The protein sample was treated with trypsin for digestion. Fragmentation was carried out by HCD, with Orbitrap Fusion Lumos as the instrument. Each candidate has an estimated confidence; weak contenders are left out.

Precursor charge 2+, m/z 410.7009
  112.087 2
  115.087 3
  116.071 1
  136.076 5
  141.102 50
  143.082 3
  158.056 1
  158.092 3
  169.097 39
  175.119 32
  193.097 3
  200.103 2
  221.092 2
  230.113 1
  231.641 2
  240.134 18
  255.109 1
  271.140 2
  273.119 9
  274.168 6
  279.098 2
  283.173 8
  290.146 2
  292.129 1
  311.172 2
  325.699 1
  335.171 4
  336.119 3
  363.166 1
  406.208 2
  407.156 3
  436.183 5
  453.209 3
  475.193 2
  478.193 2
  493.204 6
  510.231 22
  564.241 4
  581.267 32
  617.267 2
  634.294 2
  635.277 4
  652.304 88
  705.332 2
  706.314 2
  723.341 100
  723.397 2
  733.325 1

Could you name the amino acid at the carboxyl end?
R (arginine).

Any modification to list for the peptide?
No, none.

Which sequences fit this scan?
PAAAGYDR
Conf.: high, 99%

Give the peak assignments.
175.119  y1 +R
290.146  y2 +D
453.209  y3 +Y
510.231  y4 +G
581.267  y5 +A
652.304  y6 +A
723.341  y7 +A
169.097  b2 +PA
240.134  b3 +A
311.172  b4 +A
158.092  y1-NH3
273.119  y2-NH3
436.183  y3-NH3
493.204  y4-NH3
564.241  y5-NH3
634.294  y6-H2O
635.277  y6-NH3
705.332  y7-H2O
706.314  y7-NH3
141.102  a2
115.087  int(AA-CO)
143.082  int(AA)
193.097  int(GY-CO)
200.103  int(AAG)
221.092  int(GY)
271.140  int(AAAG)
279.098  int(YD)
292.129  int(AGY)
336.119  int(GYD)
363.166  int(AAGY)
407.156  int(AGYD)
112.087  imm R-NH3
136.076  imm Y